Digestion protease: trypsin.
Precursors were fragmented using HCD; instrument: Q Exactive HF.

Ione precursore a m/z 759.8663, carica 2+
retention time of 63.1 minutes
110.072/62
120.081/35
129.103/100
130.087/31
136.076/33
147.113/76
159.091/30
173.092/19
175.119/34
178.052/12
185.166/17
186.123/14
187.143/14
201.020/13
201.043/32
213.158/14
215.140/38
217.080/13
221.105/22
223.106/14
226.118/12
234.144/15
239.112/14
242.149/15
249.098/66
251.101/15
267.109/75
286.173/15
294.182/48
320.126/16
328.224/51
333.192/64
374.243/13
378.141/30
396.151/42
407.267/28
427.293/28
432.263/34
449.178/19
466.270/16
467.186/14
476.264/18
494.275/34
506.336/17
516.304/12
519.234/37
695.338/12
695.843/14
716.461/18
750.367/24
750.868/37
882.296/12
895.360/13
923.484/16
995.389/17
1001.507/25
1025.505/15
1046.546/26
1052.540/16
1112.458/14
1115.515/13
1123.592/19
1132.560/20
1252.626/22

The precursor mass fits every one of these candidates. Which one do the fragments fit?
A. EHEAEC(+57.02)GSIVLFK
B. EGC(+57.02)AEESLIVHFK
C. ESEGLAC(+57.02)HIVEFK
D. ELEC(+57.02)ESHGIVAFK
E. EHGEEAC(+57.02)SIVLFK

A. Count of matched b and y ions: 12 for A, 3 for B, 4 for C, 4 for D and 8 for E.

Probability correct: 99%
Peak annotations: 110.072 imm(H) | 120.081 imm(F) | 129.103 y1-H2O | 130.087 y1-NH3 | 147.113 y1 | 185.166 int(IV-CO) | 213.158 int(IV) | 239.112 a2 | 249.098 b2-H2O | 267.109 b2 | 294.182 y2 | 378.141 b3-H2O | 396.151 b3 | 407.267 y3 | 449.178 b4-H2O | 467.186 b4 | 506.336 y4 | 695.338 y12++ | 695.843 y12++ isotope | 750.868 parent-H2O++ | 882.296 b8-H2O | 995.389 b9-H2O | 1052.540 y9 | 1112.458 b10 | 1123.592 y10 | 1252.626 y11